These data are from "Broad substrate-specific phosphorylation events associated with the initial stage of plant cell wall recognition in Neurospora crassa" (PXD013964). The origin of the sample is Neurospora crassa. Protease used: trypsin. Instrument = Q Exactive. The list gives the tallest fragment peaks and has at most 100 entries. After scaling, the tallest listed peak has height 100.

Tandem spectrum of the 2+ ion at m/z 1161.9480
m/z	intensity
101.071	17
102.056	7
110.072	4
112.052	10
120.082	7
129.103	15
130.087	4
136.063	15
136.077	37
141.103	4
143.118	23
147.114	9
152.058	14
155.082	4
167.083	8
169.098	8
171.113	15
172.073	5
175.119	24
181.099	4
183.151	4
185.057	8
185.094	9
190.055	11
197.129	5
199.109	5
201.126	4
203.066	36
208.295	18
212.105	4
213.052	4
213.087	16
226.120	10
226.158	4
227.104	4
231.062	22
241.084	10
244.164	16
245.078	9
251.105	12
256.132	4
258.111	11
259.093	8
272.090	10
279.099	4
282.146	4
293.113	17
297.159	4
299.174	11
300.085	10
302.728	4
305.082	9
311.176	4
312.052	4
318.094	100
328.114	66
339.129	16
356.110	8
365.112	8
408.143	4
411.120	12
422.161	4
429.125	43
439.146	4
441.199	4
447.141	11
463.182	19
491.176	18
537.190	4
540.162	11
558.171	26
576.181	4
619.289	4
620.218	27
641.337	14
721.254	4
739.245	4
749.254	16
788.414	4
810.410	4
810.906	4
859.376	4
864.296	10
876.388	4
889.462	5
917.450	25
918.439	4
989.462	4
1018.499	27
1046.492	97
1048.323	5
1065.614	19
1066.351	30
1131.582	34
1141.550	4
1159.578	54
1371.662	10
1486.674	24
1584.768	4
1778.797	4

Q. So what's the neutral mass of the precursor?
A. Take the m/z, subtract 1.00728, multiply what remains by 2, and you get 2321.881 Da.

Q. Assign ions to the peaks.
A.
imm. Q: 101.071
imm. E: 102.056
imm. F: 120.082
imm. Y: 136.077
a(2): 143.118
b(2): 171.113
y(2)-H3PO4: 203.066
b(3)-NH3: 282.146
b(3): 299.174
y(3)-H3PO4: 318.094
int PDD: 328.114
int DYE: 408.143
int LPDD: 441.199
y(4)-H3PO4: 447.141
int PDDY: 491.176
y(5)-H3PO4: 576.181
int PDDYE: 620.218
b(6): 641.337
y(6)-H3PO4: 739.245
b(7): 788.414
b(8): 917.450
a(9): 1018.499
b(9): 1046.492
y(9)-H3PO4: 1066.351
a(10): 1131.582
b(10)-H2O: 1141.550
b(10): 1159.578
b(12): 1371.662
b(13): 1486.674
b(15): 1778.797

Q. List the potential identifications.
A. AVQEGRFEELPDDYEEDS(+79.97)D (near certain)

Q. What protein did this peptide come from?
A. RIC8 (ric8, Q7SD74), residues 461 to 479.

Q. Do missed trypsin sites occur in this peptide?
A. It contains 1, located after R6.

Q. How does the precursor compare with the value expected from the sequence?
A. Against the calculated m/z of 1161.9497, the error is -1.5 ppm.

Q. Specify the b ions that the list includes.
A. b2, b3, b6, b7, b8, b9, b10, b12, b13 and b15.